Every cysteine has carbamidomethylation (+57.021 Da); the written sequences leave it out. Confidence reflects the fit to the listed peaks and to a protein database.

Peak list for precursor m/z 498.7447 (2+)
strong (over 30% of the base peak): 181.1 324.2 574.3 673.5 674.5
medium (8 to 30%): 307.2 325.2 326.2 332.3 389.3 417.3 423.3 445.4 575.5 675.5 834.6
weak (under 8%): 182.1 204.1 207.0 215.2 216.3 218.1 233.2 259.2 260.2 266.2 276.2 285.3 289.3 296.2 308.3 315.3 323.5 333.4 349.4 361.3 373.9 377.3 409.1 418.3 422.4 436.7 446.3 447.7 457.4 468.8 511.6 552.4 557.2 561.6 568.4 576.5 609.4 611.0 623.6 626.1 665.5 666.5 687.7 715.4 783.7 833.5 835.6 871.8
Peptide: YCVEINAK
Confidence in the match: 99%
Other contenders: none found
PTMs: only the fixed ones | Molecular formula: C43H69N11O14S | Monoisotopic mass: 995.4746 Da | Precursor mass error: +0.2 ppm | Share of listed intensity explained: 41% | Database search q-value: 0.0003 | Observed mass: 995.475 Da
Assignments:
| m/z | ion |
|---|---|
| 332.3 | y3 +NAK |
| 445.4 | y4 +I |
| 574.3 | y5 +E |
| 673.5 | y6 +V |
| 417.3 | y7 2+ +C |
| 324.2 | b2 +YC |
| 423.3 | b3 +V |
| 552.4 | b4 +E |
| 665.5 | b5 +I |
| 315.3 | y3-NH3 |
| 307.2 | b2-NH3 |
| 296.2 | a2 |
| 446.3 | y4 iso1 |

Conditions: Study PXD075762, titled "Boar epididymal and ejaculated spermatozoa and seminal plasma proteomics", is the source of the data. The sample analysed here came from Sus scrofa domesticus. The sample: strain: Pietrain; material: epididymal spermatozoa; health: mature fertile; fraction: gel band 17; extract: SDS extraction, SDS-PAGE in-gel tryptic digest. Proteolytic enzyme: trypsin. Which instrument and fragmentation? LTQ Orbitrap Velos and CID. MS2 resolution: low (0.5 m/z tolerance).